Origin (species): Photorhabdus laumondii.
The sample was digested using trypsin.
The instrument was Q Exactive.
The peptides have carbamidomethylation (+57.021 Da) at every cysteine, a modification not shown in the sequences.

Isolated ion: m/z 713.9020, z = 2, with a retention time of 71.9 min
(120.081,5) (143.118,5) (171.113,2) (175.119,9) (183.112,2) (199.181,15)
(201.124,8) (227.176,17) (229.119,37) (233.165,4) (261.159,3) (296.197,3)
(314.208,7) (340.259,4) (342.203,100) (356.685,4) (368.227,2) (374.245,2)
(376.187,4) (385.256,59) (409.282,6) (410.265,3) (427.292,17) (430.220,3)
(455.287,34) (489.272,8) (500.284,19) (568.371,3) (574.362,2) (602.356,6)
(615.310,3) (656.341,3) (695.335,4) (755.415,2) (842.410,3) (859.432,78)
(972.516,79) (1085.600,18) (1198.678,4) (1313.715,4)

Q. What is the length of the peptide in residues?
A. 12 residues in total.

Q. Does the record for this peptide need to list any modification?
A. Nope.

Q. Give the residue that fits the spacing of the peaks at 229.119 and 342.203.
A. The residue matching the gap of 113.084 is leucine or isoleucine (L/I), residue mass 113.084.

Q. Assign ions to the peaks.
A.
* 175.119 = y1+
* 385.256 = y3+
* 500.284 = y4+
* 615.310 = y5+
* 356.685 = y6++
* 859.432 = y7+
* 430.220 = y7++
* 972.516 = y8+
* 1085.600 = y9+
* 1198.678 = y10+
* 1313.715 = y11+
* 229.119 = b2+
* 342.203 = b3+
* 455.287 = b4+
* 568.371 = b5+
* 368.227 = y3-NH3+
* 695.335 = y6-NH3+
* 842.410 = y7-NH3+
* 201.124 = a2+
* 314.208 = a3+
* 427.292 = a4+
* 199.181 = internal LI-CO
* 227.176 = internal LI
* 233.165 = internal IF-CO
* 261.159 = internal IF
* 340.259 = internal LII
* 374.245 = internal IIF
* 120.081 = Imm-F

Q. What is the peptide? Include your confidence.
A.
1) IDLIIFPDDPLR (confidence 0.99)